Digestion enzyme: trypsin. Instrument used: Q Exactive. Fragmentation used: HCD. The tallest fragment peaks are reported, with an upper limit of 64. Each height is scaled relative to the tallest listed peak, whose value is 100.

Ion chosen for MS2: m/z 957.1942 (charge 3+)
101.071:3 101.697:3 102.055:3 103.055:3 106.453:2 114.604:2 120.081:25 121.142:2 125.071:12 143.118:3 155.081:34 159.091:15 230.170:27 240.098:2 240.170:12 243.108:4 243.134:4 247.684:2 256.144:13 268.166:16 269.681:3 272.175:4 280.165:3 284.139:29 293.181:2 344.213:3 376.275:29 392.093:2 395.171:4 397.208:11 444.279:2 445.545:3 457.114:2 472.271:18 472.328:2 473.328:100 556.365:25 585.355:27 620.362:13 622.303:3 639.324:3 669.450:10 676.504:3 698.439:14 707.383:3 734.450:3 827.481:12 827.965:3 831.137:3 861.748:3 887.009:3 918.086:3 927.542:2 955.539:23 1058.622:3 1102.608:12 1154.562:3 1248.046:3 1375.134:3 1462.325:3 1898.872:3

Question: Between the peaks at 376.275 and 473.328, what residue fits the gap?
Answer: The two peaks differ by 97.053; this matches proline (P), residue mass 97.053.

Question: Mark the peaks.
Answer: y1 +K[TMT6plex] at 376.28, y2 +P at 473.33, y3 +M[Oxidation] at 620.36, b1 +[TMT6plex]-N at 344.21, b2 +Q at 472.27, b3 +L at 585.36, b4 +L at 698.44, b5 +E at 827.48, b6 +Q at 955.54, b7 +F at 1102.61, y3-64 at 556.37, y4-64 at 669.45, a2 at 444.28, a6 at 927.54, internal-PG at 155.08, internal-NQ at 243.11, internal-LE at 243.13, internal-PW-28 at 256.14, internal-PGI at 268.17, internal-PW at 284.14, internal-PGIE at 397.21, internal-PWLNQ at 639.32, imm Q at 101.07, imm E at 102.06, imm F at 120.08, imm W at 159.09, whole tag at 230.17

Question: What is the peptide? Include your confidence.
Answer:
1) [TMT6plex]-NQLLEQFPGIEPWLNQIM[Oxidation]PK[TMT6plex] [99%]

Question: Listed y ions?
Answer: y1, y2 and y3.